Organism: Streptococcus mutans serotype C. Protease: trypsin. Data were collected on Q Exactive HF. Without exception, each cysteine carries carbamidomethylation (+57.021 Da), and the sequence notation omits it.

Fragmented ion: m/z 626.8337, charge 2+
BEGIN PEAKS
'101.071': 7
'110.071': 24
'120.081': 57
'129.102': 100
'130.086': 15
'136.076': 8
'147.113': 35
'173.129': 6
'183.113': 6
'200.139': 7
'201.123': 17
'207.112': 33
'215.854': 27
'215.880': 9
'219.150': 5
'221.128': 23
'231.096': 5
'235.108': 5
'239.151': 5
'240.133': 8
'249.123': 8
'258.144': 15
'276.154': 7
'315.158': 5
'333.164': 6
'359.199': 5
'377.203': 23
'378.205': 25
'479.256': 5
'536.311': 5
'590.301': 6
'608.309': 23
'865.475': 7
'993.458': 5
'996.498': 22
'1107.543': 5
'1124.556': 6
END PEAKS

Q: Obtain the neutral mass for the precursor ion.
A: The expression (m/z − 1.00728) × 2 evaluates to 1251.653 Da.

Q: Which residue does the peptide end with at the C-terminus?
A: Residue: lysine (K).

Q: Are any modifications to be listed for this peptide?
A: No, none.

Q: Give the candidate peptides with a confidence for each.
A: KQMTLDEFLK
Confidence: 99%

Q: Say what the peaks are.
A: 147.11 is y1, 536.31 is y4, 865.48 is y7, 996.50 is y8, 1124.56 is y9, 993.46 is b8, 129.10 is y1-H2O, 130.09 is y1-NH3, 1107.54 is y9-NH3, 239.15 is b2-H2O, 240.13 is b2-NH3, 101.07 is imm. Q, 120.08 is imm. F

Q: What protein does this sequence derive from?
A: Carbamoyl phosphate synthase small chain (carA, Q8DUP4), residues 93 to 102.

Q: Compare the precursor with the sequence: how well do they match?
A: Using the theoretical m/z of 626.8339, one obtains an error of -0.4 ppm.